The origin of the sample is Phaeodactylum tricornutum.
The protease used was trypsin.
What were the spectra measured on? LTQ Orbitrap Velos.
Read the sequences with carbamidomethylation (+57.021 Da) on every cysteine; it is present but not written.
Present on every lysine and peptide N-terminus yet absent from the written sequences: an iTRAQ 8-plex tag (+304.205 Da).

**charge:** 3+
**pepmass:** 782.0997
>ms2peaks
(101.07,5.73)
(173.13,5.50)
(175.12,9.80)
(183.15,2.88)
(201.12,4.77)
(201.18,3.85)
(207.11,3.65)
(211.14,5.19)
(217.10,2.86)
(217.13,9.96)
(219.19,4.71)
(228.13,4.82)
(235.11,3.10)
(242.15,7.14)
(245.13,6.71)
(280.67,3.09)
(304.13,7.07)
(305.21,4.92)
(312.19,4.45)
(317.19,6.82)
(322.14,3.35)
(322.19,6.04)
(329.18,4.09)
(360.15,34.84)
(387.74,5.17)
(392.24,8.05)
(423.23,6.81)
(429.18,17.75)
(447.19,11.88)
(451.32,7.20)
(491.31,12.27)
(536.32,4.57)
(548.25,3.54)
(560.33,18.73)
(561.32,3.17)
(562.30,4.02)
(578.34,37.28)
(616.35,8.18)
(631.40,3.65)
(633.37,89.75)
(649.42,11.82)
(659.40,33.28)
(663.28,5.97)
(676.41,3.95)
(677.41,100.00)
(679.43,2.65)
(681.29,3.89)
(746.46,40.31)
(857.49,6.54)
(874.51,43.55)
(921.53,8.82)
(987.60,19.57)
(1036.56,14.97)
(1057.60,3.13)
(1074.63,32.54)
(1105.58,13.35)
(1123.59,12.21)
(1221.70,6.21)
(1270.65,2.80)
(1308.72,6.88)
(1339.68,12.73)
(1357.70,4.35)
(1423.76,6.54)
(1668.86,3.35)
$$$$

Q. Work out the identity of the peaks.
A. 175.12 = y_1 +R; 322.19 = y_2 +F; 423.23 = y_3 +T; 536.32 = y_4 +L; 633.37 = y_5 +P; 317.19 = y_5²⁺; 746.46 = y_6 +L; 874.51 = y_7 +Q; 987.60 = y_8 +L; 1074.63 = y_9 +S; 1221.70 = y_10 +F; 1308.72 = y_11 +S; 1423.76 = y_12 +D; 392.24 = b_1 +S; 491.31 = b_2 +V; 578.34 = b_3 +S; 677.41 = b_4 +V; 921.53 = b_6 +PF; 1036.56 = b_7 +D; 1123.59 = b_8 +S; 1270.65 = b_9 +F; 1357.70 = b_10 +S; 616.35 = y_5-NH3; 857.49 = y_7-NH3; 1057.60 = y_9-NH3; 560.33 = b_3-H2O; 659.40 = b_4-H2O; 1105.58 = b_8-H2O; 1339.68 = b_10-H2O; 649.42 = a_4; 173.13 = internal SL-CO; 183.15 = internal LP-CO; 201.12 = internal SL; 207.11 = internal SF-CO; 211.14 = internal LP; 217.10 = internal SF-H2O; 217.13 = internal PF-CO; 235.11 = internal SF; 242.15 = internal LQ; 245.13 = internal PF; 304.13 = internal SFS-H2O; 312.19 = internal PLT; 322.14 = internal SFS; 329.18 = internal SLQ; 360.15 = internal PFD; 447.19 = internal PFDS; 681.29 = internal PFDSFS; 101.07 = imm(Q); 305.21 = cleaved tag

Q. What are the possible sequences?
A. {"SVSVPFDSFSLQLPLTFR": "99%"}